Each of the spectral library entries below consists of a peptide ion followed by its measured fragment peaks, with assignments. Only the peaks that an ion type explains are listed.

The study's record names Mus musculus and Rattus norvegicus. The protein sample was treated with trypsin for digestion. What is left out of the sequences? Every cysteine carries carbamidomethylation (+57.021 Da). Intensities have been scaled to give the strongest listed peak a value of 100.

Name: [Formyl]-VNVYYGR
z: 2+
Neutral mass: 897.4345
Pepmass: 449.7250
#ProductMz|Rel. Int.|Annotation
100.076|23|a1
128.071|15|b1
136.076|18|imm Y
158.092|10|y1-NH3
175.119|22|y1
214.119|3|a2
215.115|7|y2-NH3
224.104|11|b2-H2O
232.141|15|y2
242.113|53|b2
263.139|2|internal-VY
299.138|11|internal-YY-CO
313.187|12|a3
327.134|2|internal-YY
341.182|4|b3
378.177|10|y3-NH3
395.204|50|y3
441.215|5|precursor-NH3^2
541.243|4|y4-NH3
558.267|100|y4
657.333|17|y5
667.315|3|b5
//
Confidence: 0.90

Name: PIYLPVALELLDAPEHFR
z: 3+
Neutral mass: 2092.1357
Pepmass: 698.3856
#ProductMz|Rel. Int.|Annotation
102.055|10|imm E
110.071|4|imm H
120.081|10|imm F
136.076|11|imm Y
157.133|6|internal-AL-CO
169.134|25|internal-PV-CO
175.119|8|y1
183.149|100|a2
185.128|10|internal-AL
197.128|22|internal-PV
211.144|68|b2
215.139|6|internal-LE-CO
229.117|4|internal-LD
243.134|13|internal-LE
249.161|10|internal-IY-CO
268.166|35|internal-PVA
277.155|10|internal-IY
314.172|7|internal-ALE
322.187|13|y2
342.203|6|internal-LLD
343.173|10|y5^2
374.207|69|b3
378.694|7|y6^2
381.249|15|internal-LPVA
459.245|16|y3
487.293|26|b4
510.293|22|internal-PVALE
584.345|8|b5
588.285|8|y4
623.376|16|internal-PVALEL
683.412|14|b6
685.340|66|y5
739.353|5|y6-NH3
754.451|39|b7
756.374|85|y6
803.933|10|y14^2
867.532|10|b8
871.402|73|y7
984.488|46|y8
996.577|13|b9
1097.570|28|y9
1109.667|5|b10
1226.598|18|y10
1339.699|13|y11
1410.722|10|y12
//
Confidence: 0.99